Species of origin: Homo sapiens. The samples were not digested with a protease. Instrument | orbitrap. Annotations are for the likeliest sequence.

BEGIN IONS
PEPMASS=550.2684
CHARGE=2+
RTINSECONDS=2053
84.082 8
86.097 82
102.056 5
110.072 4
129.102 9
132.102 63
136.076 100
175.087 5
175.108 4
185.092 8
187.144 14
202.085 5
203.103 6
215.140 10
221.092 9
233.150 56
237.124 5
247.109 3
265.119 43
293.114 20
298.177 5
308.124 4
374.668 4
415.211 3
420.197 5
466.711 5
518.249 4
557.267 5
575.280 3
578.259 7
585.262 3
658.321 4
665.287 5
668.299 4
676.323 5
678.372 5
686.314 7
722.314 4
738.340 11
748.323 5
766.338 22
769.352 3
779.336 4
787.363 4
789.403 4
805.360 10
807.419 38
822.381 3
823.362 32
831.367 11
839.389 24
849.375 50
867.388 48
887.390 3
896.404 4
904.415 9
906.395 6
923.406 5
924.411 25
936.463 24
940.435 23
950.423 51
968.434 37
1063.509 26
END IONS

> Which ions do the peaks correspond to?
imm L/I at 86.097, imm E at 102.056, y1+ at 132.102, imm Y at 136.076, int TT-CO at 175.108, int TT-H2O at 185.092, int TT at 203.103, y2-H2O+ at 215.140, y2+ at 233.150, a2+ at 265.119, b2+ at 293.114, b6-H2O++ at 374.668, b4+ at 578.259, b5+ at 665.287, y6+ at 678.372, a6+ at 738.340, b6-H2O+ at 748.323, b6+ at 766.338, y7-H2O+ at 789.403, y7+ at 807.419, a7+ at 839.389, b7-H2O+ at 849.375, b7+ at 867.388, y8+ at 936.463, a8+ at 940.435, b8-H2O+ at 950.423, b8+ at 968.434

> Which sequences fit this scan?
YEERSTTTI - secure

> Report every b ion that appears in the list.
b2, b4, b5, b6, b7 and b8.